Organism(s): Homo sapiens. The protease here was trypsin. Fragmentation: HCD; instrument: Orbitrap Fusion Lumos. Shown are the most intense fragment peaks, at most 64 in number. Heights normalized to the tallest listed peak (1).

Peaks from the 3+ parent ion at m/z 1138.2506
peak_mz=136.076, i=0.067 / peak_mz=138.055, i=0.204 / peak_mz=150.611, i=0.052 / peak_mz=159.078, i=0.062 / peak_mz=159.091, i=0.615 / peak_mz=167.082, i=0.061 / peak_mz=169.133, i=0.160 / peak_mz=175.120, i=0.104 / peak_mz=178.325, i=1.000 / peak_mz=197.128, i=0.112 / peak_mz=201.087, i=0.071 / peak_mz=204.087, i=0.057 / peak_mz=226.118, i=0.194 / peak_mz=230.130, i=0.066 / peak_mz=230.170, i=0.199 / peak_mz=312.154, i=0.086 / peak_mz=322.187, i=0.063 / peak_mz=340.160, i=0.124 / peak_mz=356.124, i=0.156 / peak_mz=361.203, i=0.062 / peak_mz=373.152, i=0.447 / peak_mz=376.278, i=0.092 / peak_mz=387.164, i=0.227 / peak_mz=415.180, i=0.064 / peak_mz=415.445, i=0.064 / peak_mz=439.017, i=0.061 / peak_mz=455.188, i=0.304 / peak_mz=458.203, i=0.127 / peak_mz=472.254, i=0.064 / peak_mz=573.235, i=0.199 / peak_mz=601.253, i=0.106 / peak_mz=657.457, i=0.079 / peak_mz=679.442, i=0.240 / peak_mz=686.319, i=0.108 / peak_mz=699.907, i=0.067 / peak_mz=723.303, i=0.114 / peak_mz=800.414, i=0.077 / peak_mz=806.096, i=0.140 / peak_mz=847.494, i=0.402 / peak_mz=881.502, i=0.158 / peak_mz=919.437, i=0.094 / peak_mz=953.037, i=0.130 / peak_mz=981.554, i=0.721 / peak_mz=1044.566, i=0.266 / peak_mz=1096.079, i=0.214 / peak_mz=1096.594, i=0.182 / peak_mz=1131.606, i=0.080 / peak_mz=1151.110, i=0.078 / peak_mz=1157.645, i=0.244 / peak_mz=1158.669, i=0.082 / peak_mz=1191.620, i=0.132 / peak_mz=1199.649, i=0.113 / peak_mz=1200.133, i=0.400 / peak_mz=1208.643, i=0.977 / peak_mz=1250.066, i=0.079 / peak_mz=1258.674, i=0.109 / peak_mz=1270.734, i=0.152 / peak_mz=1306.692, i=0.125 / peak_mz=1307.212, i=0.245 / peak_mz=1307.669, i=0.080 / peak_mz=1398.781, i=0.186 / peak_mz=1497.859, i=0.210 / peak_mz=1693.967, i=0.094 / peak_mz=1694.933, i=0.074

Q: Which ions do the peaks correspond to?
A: 136.076 -> imm. Y; 159.091 -> imm. W; 169.133 -> PV-CO internal; 175.120 -> y1; 197.128 -> PV internal; 201.087 -> b2; 226.118 -> PQ internal; 230.170 -> tag ion; 312.154 -> DPV internal; 322.187 -> y2; 340.160 -> PQN internal; 373.152 -> WAD internal; 387.164 -> b3; 415.180 -> ADID internal; 455.188 -> PQND internal; 458.203 -> b4; 573.235 -> b5; 679.442 -> y3; 686.319 -> b6; 699.907 -> y9 2+; 847.494 -> y12 2+; 881.502 -> y5; 953.037 -> y14 2+; 981.554 -> y15 2+; 1044.566 -> y6; 1096.079 -> y17 2+; 1151.110 -> y18-H2O 2+; 1157.645 -> y7; 1199.649 -> y19-H2O 2+; 1200.133 -> y19-NH3 2+; 1208.643 -> y19 2+; 1270.734 -> y8; 1306.692 -> y21 2+; 1398.781 -> y9; 1497.859 -> y10; 1693.967 -> y12

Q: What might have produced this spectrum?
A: AEWADIDPVPQNDGPNPVVQIIYSDK(tmt)FR (prob. 99%)